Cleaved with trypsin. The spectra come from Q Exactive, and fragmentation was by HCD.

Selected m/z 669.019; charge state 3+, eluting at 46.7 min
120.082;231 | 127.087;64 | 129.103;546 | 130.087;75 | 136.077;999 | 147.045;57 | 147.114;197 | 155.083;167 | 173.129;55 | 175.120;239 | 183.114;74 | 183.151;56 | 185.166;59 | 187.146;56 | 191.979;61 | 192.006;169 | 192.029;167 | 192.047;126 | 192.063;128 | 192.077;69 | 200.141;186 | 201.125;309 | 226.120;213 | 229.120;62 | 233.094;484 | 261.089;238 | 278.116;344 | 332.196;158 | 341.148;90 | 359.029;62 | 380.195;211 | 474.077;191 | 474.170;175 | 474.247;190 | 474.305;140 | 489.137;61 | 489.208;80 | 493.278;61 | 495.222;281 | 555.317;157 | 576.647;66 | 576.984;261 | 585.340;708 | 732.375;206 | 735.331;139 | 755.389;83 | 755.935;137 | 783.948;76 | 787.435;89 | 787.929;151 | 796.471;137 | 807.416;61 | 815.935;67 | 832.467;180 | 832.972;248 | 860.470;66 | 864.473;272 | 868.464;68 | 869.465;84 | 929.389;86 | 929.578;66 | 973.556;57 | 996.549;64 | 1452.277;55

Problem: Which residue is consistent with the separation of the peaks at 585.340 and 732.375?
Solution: The spacing comes out at 147.035. That corresponds to methionine (M) with oxidation, residue mass 147.035.

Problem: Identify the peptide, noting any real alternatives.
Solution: YNPGPQDFLLKM[Oxidation]PGVNAK - near certain

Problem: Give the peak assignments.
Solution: [(147.11, "y1"), (332.20, "y3"), (585.34, "y6"), (732.38, "y7"), (860.47, "y8"), (973.56, "y9"), (787.44, "y14^2+"), (815.94, "y15^2+"), (864.47, "y16^2+"), (576.65, "y16^3+"), (278.12, "b2"), (129.10, "y1-H2O"), (130.09, "y1-NH3"), (200.14, "y2-H2O"), (201.13, "y2-NH3"), (796.47, "y8-CH4SO"), (832.47, "y16-CH4SO^2+"), (261.09, "b2-NH3"), (341.15, "PQD internal"), (380.20, "PGPQ internal"), (495.22, "PGPQD internal"), (120.08, "F immonium"), (136.08, "Y immonium"), (832.97, "y16-CH4SO^2+ isotope")]